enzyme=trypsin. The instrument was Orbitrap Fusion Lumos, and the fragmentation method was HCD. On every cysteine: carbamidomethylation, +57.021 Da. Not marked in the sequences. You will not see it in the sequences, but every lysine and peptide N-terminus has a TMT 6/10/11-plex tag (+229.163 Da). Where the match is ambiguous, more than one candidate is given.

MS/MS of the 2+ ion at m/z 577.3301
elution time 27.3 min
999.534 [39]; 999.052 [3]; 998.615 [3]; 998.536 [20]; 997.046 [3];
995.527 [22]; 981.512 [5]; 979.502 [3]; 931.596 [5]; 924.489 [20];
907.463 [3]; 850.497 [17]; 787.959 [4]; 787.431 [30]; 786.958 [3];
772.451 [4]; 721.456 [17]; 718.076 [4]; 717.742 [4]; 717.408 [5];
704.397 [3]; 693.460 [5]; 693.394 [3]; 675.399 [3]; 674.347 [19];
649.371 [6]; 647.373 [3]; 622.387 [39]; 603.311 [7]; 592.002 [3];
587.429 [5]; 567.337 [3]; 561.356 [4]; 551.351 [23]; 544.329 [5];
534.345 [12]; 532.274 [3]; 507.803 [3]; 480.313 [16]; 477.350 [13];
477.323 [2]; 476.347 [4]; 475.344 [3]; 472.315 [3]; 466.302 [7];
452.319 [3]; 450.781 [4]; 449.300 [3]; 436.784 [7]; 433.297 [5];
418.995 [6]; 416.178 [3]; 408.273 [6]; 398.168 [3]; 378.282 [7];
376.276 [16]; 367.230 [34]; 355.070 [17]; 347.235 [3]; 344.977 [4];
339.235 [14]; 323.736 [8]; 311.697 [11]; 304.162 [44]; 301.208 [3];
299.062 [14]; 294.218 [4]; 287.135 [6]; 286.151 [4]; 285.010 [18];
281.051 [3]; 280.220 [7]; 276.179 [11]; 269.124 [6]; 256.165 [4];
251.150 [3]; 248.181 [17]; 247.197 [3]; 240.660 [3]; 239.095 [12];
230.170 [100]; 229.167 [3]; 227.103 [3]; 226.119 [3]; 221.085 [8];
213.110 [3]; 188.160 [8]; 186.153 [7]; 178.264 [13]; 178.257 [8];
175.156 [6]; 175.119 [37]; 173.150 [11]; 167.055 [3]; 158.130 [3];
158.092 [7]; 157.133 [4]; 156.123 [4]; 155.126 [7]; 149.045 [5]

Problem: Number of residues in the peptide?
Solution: 8 residues.

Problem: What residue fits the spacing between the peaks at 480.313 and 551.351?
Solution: The distance between the peaks is 71.038, which fits the residue mass of alanine (A), 71.037.

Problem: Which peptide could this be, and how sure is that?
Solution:
1. HLAAVEER - almost certain

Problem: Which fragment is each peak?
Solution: {"175.12": "y1", "304.16": "y2", "532.27": "y4", "603.31": "y5", "674.35": "y6", "787.43": "y7", "367.23": "b1", "480.31": "b2", "551.35": "b3", "622.39": "b4", "311.70": "b4(2+)", "721.46": "b5", "850.50": "b6", "158.09": "y1-NH3", "286.15": "y2-H2O", "287.14": "y2-NH3", "416.18": "y3-NH3", "339.24": "a1", "452.32": "a2", "693.46": "a5", "256.17": "int(LAA)", "230.17": "cleaved tag"}

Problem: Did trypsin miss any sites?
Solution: No missed sites.